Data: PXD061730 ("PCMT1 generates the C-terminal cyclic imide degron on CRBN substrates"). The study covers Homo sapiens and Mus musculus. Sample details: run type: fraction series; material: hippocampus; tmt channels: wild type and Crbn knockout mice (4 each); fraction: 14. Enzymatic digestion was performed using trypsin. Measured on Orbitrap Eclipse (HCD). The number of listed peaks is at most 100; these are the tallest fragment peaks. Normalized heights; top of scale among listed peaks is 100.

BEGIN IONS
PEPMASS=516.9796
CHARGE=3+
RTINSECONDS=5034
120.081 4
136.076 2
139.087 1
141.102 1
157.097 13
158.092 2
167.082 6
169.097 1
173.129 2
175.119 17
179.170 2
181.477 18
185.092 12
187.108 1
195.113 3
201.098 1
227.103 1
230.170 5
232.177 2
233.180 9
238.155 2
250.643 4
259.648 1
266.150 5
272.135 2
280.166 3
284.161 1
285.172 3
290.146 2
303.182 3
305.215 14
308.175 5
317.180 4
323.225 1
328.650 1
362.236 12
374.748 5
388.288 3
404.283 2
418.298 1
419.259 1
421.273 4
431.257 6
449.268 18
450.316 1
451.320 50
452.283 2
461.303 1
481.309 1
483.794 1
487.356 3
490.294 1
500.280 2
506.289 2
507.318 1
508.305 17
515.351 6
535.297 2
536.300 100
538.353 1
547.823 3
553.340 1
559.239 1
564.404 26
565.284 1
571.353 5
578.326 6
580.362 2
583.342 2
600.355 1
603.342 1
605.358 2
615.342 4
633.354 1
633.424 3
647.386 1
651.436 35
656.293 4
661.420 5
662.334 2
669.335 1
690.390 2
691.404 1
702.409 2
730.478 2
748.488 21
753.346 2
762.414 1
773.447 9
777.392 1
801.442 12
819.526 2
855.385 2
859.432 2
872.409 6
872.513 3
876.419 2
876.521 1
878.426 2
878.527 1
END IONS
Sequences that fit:
- [+304.2071]-GSSPPAPSLK[+304.2071] (near certain)
Mods: a TMTpro tag on the N-terminus and a TMTpro tag on K10 | Elemental formula: C57[13C]14H119N13[15N]4O20 | Calculated mass: 1547.9168 Da | Cleavages seen: 9 of 9 | Observed mass: 1547.917 Da | Residues whose order the peaks leave open: none
Assignments:
| m/z | ion |
|---|---|
| 451.320 | y1 +K[+304.2071] |
| 564.404 | y2 +L |
| 651.436 | y3 +S |
| 748.488 | y4 +P |
| 374.748 | y4++ |
| 819.526 | y5 +A |
| 507.318 | y7++ +PP |
| 362.236 | b1 +[+304.2071]-G |
| 449.268 | b2 +S |
| 536.300 | b3 +S |
| 633.354 | b4 +P |
| 801.442 | b6 +PA |
| 633.424 | y3-H2O |
| 730.478 | y4-H2O |
| 431.257 | b2-H2O |
| 615.342 | b4-H2O |
| 421.273 | a2 |
| 508.305 | a3 |
| 605.358 | a4 |
| 773.447 | a6 |
| 141.102 | int. PA-CO |
| 157.097 | int. SP-CO |
| 167.082 | int. SP-H2O |
| 169.097 | int. PA |
| 185.092 | int. SP |
| 195.113 | int. PP |
| 266.150 | int. PPA |
| 305.215 | whole tag |